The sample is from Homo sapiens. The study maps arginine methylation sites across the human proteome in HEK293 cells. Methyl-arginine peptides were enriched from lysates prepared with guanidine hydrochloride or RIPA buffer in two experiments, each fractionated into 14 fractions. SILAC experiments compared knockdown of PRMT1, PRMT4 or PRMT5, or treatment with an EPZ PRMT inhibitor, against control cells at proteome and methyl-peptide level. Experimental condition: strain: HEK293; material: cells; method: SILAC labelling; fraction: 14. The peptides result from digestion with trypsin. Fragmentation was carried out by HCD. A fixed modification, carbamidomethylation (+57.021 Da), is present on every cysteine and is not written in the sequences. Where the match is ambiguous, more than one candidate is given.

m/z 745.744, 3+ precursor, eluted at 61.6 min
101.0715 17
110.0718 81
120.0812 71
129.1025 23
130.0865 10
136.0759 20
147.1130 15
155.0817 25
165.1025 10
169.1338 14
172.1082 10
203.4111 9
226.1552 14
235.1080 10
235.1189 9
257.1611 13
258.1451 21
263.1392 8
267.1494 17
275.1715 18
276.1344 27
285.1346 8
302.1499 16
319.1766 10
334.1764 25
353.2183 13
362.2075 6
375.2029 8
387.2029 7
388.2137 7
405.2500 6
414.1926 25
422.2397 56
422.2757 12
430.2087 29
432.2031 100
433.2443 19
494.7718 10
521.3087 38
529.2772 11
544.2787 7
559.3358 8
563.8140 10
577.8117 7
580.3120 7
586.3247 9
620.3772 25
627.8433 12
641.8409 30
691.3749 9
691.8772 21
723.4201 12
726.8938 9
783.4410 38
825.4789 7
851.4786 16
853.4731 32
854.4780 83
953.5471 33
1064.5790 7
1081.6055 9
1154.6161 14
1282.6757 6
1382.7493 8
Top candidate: FFHPKPVPGFQVAYVVFQK
How sure: high
Other possibilities: -
Calculated monoisotopic mass: 2234.2041 Da
Protein match: Ribosomal RNA-processing protein 7 homolog A (RRP7A, Q9Y3A4)
Organism: Homo sapiens
Observed mass: 2234.210 Da
Order taken from the database: F1-H3, P4-V7, P8-F10
Fragment assignments: {"Imm-Q": 101.0715, "Imm-H": 110.0718, "Imm-F": 120.0812, "y1-H2O": 129.1025, "y1-NH3": 130.0865, "Imm-Y": 136.0759, "y1": 147.1130, "PG internal": 155.0817, "PK internal": 226.1552, "AY internal": 235.1080, "HP internal": 235.1189, "y2-H2O": 257.1611, "y2-NH3": 258.1451, "YV internal": 263.1392, "a2": 267.1494, "y2": 275.1715, "FQ internal": 276.1344, "FH internal": 285.1346, "PGF internal": 302.1499, "VAY internal": 334.1764, "YVV internal": 362.2075, "FQV internal": 375.2029, "b3-H2O": 414.1926, "y3": 422.2397, "PKPV internal": 422.2757, "PGFQ internal": 430.2087, "b3": 432.2031, "VAYV internal": 433.2443, "y4": 521.3087, "PGFQV internal": 529.2772, "b10²⁺": 577.8117, "y5": 620.3772, "b11²⁺": 641.8409, "b12²⁺": 691.3749, "y12²⁺": 691.8772, "b13²⁺": 726.8938, "y6": 783.4410, "a7": 825.4789, "b7": 853.4731, "y7": 854.4780, "y8": 953.5471, "y9-NH3": 1064.5790, "y9": 1081.6055, "b10": 1154.6161, "b11": 1282.6757, "y12": 1382.7493}